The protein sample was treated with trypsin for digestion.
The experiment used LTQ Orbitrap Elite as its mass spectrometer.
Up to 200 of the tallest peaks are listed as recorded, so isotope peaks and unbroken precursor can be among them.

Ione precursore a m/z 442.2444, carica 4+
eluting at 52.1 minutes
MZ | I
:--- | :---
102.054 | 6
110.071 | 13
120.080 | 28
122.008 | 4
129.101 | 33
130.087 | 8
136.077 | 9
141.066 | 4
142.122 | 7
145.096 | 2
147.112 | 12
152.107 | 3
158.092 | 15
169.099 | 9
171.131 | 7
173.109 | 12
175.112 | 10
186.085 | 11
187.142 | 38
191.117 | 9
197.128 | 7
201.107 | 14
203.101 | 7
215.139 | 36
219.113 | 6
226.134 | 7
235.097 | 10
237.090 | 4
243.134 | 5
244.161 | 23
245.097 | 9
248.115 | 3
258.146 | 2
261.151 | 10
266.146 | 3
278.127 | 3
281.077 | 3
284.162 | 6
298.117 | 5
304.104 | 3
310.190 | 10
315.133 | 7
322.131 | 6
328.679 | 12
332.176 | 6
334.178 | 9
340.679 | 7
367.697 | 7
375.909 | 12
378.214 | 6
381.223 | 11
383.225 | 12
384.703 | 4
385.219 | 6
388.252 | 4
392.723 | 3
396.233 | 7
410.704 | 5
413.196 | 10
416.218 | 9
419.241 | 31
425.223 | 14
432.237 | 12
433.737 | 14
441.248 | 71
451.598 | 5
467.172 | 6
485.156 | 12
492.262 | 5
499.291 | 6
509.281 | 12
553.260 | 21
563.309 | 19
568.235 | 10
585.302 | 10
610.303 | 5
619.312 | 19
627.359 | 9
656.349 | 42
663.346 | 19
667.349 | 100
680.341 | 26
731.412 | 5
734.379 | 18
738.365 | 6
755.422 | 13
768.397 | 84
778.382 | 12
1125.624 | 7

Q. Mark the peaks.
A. 147.112 y1, 381.223 y3, 191.117 y3^2+, 509.281 y4, 656.349 y5, 328.679 y5^2+, 755.422 y6, 378.214 y6^2+, 1125.624 y10, 563.309 y10^2+, 627.359 y11^2+, 451.598 y12^3+, 186.085 b2, 315.133 b3, 129.101 y1-H2O, 130.087 y1-NH3, 492.262 y4-NH3, 158.092 a2, 413.196 internal FQH, 102.054 imm. E, 110.071 imm. H, 120.080 imm. F

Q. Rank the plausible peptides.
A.
1. NAEVVKPTATVFQHPK (firm, 99%)

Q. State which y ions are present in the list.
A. y1, y3, y4, y5, y6, y10, y11 and y12.

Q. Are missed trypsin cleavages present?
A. Count: 0.

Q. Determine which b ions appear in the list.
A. b2 and b3.